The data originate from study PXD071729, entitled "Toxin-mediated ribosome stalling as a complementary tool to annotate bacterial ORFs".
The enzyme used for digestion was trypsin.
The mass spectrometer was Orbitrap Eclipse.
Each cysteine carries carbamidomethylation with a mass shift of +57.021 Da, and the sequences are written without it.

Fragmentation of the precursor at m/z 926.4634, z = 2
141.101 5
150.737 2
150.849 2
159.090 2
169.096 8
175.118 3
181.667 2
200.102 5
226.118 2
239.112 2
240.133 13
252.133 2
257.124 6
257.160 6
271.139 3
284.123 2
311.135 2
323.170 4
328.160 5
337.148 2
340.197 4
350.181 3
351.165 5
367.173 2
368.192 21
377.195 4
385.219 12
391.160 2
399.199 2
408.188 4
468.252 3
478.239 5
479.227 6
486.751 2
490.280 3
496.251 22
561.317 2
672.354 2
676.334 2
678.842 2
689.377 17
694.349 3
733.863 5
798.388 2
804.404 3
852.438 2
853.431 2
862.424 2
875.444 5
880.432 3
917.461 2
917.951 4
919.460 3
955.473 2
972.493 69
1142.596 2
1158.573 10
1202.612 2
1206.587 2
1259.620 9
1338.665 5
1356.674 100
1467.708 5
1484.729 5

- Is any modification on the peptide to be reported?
  No, there is none to report.

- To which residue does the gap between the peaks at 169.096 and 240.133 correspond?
  The distance between the peaks is 71.037, which fits the residue mass of alanine (A), 71.037.

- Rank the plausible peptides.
  1. PAAQQPTWPADQALAMR (0.99)

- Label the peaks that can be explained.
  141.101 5 a2
150.737 2 ?
150.849 2 ?
159.090 2 Imm-W
169.096 8 b2
175.118 3 y1
181.667 2 ?
200.102 5 int AQ
226.118 2 int QP
239.112 2 ?
240.133 13 b3
252.133 2 ?
257.124 6 int QQ
257.160 6 ?
271.139 3 int AAQ
284.123 2 int PAD
311.135 2 ?
323.170 4 ?
328.160 5 int AQQ
337.148 2 ?
340.197 4 a4
350.181 3 b4-H2O
351.165 5 b4-NH3
367.173 2 ?
368.192 21 b4
377.195 4 y3
385.219 12 ?
391.160 2 ?
399.199 2 int AAQQ
408.188 4 ?
468.252 3 ?
478.239 5 b5-H2O
479.227 6 b5-NH3
486.751 2 y9^2
490.280 3 y4
496.251 22 b5
561.317 2 y5
672.354 2 y6-NH3
676.334 2 b7-H2O
678.842 2 y12^2
689.377 17 y6
694.349 3 b7
733.863 5 y13-H2O^2
798.388 2 y14-NH3^2
804.404 3 y7
852.438 2 a8
853.431 2 ?
862.424 2 b8-H2O
875.444 5 y8
880.432 3 b8
917.461 2 parent-H2O^2
917.951 4 parent-NH3^2
919.460 3 ?
955.473 2 y9-NH3
972.493 69 y9
1142.596 2 ?
1158.573 10 y10
1202.612 2 ?
1206.587 2 ?
1259.620 9 y11
1338.665 5 y12-H2O
1356.674 100 y12
1467.708 5 y13-NH3
1484.729 5 y13

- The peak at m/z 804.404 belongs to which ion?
  The ion y7 accounts for m/z 804.404: the last 7 residues (DQALAMR), charge 1+.